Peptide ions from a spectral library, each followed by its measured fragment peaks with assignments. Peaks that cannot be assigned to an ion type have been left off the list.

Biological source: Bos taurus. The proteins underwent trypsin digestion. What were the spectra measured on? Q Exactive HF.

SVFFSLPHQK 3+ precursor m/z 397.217
84.045 = 16 imm Q-17
84.081 = 38 imm K-17
86.097 = 344 imm L/I
110.071 = 30 imm H
120.081 = 892 imm F
129.102 = 46 y1-18
130.086 = 25 y1-17
147.112 = 48 y1
159.112 = 1000 a2
173.128 = 35 internal SL-28
187.107 = 171 b2
201.122 = 17 internal SL
235.120 = 84 internal PH
255.143 = 20 y4^2
257.160 = 31 y2-18
258.144 = 57 y2-17
266.124 = 13 internal HQ
267.148 = 322 internal FF-28
275.171 = 61 y2
280.164 = 20 internal SLP-18
295.144 = 79 internal FF
298.176 = 20 internal SLP
355.204 = 15 y6^2
363.175 = 60 internal PHQ
364.166 = 37 internal FFS-18
382.174 = 37 internal FFS
412.228 = 40 y3
428.733 = 32 y7^2
435.232 = 15 internal SLPH
491.268 = 26 y4-18
492.257 = 19 y4-17
509.281 = 303 y4
622.365 = 28 y5
709.397 = 216 y6
856.470 = 51 y7
Est. probability: 0.99

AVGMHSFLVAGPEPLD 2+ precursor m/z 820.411
120.080 = 93 imm F
155.081 = 86 internal GP
183.149 = 390 internal PL-28
211.144 = 488 internal PL
227.102 = 215 internal PE
324.154 = 136 internal PEP
340.185 = 171 internal EPL
344.181 = 1000 y3
355.161 = 64 internal AGPE
496.229 = 57 b5
552.264 = 56 y5-18
583.260 = 79 b6
627.299 = 110 y6
698.330 = 57 y7
730.335 = 115 b7
815.422 = 60 a8
843.417 = 305 b8
924.469 = 71 b9-18
942.483 = 375 b9
1013.511 = 305 b10
1070.542 = 218 b11
1296.637 = 207 b13
Est. probability: 0.99